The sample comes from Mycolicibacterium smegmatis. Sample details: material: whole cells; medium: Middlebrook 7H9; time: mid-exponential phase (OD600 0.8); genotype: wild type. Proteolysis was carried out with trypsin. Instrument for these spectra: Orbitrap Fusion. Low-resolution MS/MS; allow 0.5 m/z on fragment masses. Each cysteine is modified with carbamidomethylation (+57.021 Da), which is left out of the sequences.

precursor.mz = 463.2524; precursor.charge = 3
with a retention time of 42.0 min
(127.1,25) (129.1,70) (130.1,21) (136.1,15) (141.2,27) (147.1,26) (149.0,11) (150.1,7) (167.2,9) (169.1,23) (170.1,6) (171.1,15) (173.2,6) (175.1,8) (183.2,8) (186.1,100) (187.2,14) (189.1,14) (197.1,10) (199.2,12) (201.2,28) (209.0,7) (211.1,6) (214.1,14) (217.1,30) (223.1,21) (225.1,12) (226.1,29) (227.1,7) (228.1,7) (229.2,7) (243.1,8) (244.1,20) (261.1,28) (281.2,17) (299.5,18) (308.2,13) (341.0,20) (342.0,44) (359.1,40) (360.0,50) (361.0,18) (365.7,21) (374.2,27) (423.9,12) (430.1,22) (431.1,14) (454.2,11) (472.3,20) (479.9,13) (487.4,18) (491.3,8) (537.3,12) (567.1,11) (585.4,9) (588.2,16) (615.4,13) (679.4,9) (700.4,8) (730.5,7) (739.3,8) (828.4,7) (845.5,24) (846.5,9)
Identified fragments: 129.1: y1-H2O, 147.1: y1, 186.1: a2, 197.1: b2-NH3, 214.1: b2, 243.1: y2-H2O, 261.1: y2, 308.2: y5++, 365.7: y6++, 374.2: y3, 430.1: b4, 479.9: y8++, 487.4: y4, 537.3: y9++, 615.4: y5, 730.5: y6, 828.4: y7-NH3, 845.5: y7, 846.5: y7 isotope
Best hit: NVTDIDDKILNK
Assignment confidence: 0.99
Modified residues: none | Chemical formula: C59H102N16O22 | Calculated mass: 1386.7355 Da | Explained intensity: 38% | Bonds covered: 10 of 11 | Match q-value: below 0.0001 | Protein: Cysteine--tRNA ligase (cysS, A0R558) | Position in protein: 80-91 | Organism: Mycolicibacterium smegmatis | Order not shown by the fragments: N1-V2